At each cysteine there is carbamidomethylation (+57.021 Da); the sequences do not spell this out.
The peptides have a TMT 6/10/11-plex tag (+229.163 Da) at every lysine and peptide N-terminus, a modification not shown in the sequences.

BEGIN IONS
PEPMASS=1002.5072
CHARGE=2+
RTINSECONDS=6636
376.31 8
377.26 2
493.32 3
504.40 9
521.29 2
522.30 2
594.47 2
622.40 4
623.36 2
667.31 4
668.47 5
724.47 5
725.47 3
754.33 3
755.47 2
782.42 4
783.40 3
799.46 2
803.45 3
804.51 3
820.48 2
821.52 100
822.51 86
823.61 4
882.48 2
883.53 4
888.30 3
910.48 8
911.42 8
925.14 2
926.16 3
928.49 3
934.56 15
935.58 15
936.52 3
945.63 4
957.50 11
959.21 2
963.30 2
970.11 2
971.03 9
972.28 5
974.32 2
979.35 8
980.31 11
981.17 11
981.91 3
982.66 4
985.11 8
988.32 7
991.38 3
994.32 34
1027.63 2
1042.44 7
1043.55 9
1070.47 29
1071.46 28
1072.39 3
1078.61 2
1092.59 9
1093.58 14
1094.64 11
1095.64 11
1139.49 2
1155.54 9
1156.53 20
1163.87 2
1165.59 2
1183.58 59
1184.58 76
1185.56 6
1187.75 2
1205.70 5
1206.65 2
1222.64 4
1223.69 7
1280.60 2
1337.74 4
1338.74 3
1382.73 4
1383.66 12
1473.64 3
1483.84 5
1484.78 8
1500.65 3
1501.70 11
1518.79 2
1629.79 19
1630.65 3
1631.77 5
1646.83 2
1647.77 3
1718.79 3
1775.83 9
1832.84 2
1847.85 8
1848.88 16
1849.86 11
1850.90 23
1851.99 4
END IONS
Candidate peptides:
1. GSFTCQCLPGYQK	0.99
Modified residues: only the fixed ones
Calculated mass: 2003.0010 Da
Matched intensity: 34%
Protein match: EGF-containing fibulin-like extracellular matrix protein 1 (Efemp1, Q8BPB5)
Location: 195-207
Precursor neutral mass: 2003.000 Da
Residues the ladder does not order: G1-F3
Fragment assignments:
376.31  y1
377.26  y1 isotope
493.32  a3
504.40  y2
521.29  b3
594.47  a4
622.40  b4
623.36  b4 isotope
667.31  y3
724.47  y4
754.33  a5
782.42  b5
803.45  y5-H2O
804.51  y5-NH3
821.52  y5
882.48  a6
910.48  b6
934.56  y6
1070.47  b7
1094.64  y7
1155.54  a8
1165.59  b8-H2O
1183.58  b8
1205.70  y8-NH3
1206.65  y8-NH3 isotope
1222.64  y8
1280.60  b9
1337.74  b10
1338.74  b10 isotope
1382.73  y9
1500.65  b11

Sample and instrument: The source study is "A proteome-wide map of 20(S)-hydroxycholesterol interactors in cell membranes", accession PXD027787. The specimen is from Mus musculus. Experimental condition: strain: NIH3T3; material: cell lysate; extract: biotinylated 20(S)-hydroxycholesterol probe pulldown; method: TMT6plex labelling, real-time search. Proteolysis was carried out with trypsin. Precursor fragmentation: CID. MS2 resolution: low (0.5 m/z tolerance).